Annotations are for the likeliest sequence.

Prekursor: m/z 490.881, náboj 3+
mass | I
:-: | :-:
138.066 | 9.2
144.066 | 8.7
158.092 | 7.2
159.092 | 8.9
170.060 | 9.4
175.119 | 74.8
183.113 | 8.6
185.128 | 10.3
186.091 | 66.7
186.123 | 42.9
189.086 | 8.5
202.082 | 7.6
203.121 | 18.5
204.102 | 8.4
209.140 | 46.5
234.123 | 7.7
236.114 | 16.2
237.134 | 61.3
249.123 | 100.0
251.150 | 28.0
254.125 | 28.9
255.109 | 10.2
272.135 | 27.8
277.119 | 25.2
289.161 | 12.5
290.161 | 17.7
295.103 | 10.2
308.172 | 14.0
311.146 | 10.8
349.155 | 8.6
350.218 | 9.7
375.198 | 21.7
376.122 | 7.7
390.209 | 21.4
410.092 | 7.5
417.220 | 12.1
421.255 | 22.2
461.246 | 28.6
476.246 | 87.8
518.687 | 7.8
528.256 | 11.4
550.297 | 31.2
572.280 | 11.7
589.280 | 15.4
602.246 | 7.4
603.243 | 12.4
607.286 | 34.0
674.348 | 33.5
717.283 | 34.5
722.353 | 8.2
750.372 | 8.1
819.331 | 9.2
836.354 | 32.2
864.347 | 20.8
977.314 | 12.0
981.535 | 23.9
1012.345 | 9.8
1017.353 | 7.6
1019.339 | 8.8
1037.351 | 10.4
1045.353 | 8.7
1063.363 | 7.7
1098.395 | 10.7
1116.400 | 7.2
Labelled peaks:
158.092: y1-NH3
175.119: y1
189.086: a2
375.198: y3
476.246: y4
589.280: y5-H2O
603.243: b5
607.286: y5
717.283: b6
836.354: a7
864.347: b7
Candidate: DTDRDNFMTAER (0.99)
PTMs: none; Theoretical neutral mass: 1469.6205 Da; Matched intensity: 26%; Cleavages seen: 6 of 11; Protein's organism: Priestia megaterium; Measured neutral mass: 1469.621 Da

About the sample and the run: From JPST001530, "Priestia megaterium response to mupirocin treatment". The sample material stems from Priestia megaterium NBRC 15308 = ATCC 14581. Conditions of this sample: strain: NBRC 15308 (ATCC 14581). Protease used: trypsin. Spectrometer: Q Exactive.